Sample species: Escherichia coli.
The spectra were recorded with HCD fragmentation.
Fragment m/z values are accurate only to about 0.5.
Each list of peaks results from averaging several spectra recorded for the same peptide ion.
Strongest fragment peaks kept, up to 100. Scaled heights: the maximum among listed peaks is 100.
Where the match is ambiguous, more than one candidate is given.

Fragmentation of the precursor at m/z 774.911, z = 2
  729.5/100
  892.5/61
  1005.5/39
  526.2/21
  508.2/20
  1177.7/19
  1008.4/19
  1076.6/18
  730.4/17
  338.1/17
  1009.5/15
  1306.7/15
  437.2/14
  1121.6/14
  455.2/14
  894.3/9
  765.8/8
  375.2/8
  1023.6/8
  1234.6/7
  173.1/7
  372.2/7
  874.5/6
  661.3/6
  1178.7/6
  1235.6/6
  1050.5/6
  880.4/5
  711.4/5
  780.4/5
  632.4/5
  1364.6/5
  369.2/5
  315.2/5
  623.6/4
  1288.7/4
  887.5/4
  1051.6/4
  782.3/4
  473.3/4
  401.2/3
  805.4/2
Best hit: EIETALYPGSIEVK [0.99]
Elemental formula: C70H113N15O24
Theoretical neutral mass: 1547.8083 Da
Intensity explained: 65%
Source protein: Sensor histidine kinase EnvZ (envZ, P0AEJ4)
Position in protein: 318-331
Ions assigned:
y7 729.5
y8 892.5
y9 1005.5
b5-H2O 526.2
y11 1177.7
y10 1076.6
y7 iso1 730.4
y12 1306.7
b4-H2O 455.2
precursor-H2O^2 765.8
y3 375.2
b3 372.2
y8-H2O 874.5
y11 iso1 1178.7
y7-H2O 711.4
y6 632.4
y12-H2O 1288.7
b4 473.3